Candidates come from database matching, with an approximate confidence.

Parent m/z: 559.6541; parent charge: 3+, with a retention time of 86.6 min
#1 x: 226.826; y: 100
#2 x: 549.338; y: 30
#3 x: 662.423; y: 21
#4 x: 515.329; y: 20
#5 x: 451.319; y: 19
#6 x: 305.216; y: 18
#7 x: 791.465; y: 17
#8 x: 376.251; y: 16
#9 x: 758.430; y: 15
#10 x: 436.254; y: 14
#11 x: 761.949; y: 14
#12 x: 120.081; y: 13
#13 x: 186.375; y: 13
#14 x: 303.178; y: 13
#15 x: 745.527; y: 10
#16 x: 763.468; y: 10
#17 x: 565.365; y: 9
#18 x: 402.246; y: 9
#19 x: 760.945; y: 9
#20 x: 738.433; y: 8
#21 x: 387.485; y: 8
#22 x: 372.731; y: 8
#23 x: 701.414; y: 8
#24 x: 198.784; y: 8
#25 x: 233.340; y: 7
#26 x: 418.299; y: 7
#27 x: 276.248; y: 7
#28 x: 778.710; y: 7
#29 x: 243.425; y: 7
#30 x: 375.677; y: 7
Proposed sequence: (tmtpro)-MLLEQGWLVGAR (99%)
Modifications: a TMTpro tag on the N-terminus
Theoretical neutral mass: 1675.9404 Da
Error: +0.0 ppm
Bond coverage: 9 of 11
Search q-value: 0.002
Measured neutral mass: 1675.940 Da
Order not fixed by the main ion series: G10-R12
Explained peaks:
549.338: b2
662.423: b3
515.329: y5
305.216: cleaved tag
791.465: b4
758.430: y7
436.254: b1
303.178: y3
763.468: a4
402.246: y4
701.414: y6

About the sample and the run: Digestion was done with trypsin. Recorded on Orbitrap Fusion Lumos.